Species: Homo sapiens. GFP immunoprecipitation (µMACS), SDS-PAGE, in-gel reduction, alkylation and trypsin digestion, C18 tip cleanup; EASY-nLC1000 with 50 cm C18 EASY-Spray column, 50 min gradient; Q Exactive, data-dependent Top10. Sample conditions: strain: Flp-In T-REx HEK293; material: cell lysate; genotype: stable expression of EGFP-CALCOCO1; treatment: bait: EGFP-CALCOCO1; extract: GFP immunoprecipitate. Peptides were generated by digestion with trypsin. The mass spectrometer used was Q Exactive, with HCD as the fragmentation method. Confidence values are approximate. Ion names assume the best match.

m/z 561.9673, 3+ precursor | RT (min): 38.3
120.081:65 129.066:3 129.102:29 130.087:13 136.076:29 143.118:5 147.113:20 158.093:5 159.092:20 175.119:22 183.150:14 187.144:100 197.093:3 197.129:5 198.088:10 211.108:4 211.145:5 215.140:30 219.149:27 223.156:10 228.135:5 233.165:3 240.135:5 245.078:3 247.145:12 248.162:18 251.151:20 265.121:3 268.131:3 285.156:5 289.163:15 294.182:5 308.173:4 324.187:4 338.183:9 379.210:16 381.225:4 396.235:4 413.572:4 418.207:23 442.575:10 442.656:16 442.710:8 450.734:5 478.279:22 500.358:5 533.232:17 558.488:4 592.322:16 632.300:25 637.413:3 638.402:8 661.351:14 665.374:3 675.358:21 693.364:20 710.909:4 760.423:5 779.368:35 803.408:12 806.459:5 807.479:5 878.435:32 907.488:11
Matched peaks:
175.119	y1
289.163	y2
418.207	y3
533.232	y4
632.300	y5
779.368	y6
878.435	y7
251.151	b2
308.173	b3
379.210	b4
478.279	b5
592.322	b6
693.364	b7
806.459	b8
158.093	y1-NH3
675.358	b7-H2O
338.183	b7-H2O++
223.156	a2
665.374	a7
129.066	internal-GA
187.144	internal-TI-CO
197.129	internal-TI-H2O
215.140	internal-TI
219.149	internal-VF-CO
228.135	internal-GAV
245.078	internal-DE
247.145	internal-VF
285.156	internal-AVN
120.081	F immonium
Peptide: HLGAVNTIVFVDENR
P(correct): 0.99
Not ruled out: none close
Elemental formula: C74H118N22O23
Mass error: +3.6 ppm
Intensity explained: 65%
Bonds covered: 13 of 14
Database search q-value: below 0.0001
Species: Homo sapiens
Precursor neutral mass: 1682.880 Da
Order taken from the database: H1-L2